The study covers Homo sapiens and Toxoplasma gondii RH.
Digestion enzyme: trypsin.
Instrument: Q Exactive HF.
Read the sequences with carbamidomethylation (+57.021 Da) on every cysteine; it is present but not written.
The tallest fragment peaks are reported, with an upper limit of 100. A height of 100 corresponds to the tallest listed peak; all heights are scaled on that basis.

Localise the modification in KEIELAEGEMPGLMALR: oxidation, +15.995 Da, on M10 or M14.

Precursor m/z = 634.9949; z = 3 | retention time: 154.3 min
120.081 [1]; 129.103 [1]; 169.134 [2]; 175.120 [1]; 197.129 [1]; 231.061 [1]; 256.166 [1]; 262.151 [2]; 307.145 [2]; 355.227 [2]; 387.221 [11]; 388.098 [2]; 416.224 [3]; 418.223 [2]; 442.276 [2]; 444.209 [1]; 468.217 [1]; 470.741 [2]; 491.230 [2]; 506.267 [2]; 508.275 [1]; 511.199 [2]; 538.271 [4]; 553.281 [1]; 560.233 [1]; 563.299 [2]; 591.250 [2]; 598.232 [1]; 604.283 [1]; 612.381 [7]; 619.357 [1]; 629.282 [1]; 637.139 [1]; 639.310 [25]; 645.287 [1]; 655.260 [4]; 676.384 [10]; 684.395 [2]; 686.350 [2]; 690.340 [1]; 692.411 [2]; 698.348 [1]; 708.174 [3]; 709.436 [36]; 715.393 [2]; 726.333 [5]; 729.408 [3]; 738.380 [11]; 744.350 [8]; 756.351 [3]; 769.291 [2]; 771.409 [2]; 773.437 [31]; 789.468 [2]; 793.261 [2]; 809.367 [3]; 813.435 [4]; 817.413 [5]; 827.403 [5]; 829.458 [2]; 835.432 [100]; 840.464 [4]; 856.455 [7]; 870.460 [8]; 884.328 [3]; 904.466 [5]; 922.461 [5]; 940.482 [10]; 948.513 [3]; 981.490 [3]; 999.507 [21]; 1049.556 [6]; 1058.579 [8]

y7^2 at 387.221, y6 at 676.384 and y7 at 773.437 can be explained by M14 but not by M10. KEIELAEGEMPGLM[+15.9949]ALR, modified at M14.

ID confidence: very strong
Peak identities: 175.120 (y1); 619.357 (y5); 676.384 (y6); 773.437 (y7); 387.221 (y7^2); 904.466 (y8); 684.395 (b6); 813.435 (b7); 870.460 (b8); 999.507 (b9); 442.276 (y4-64); 612.381 (y6-64); 709.436 (y7-64); 981.490 (b9-18)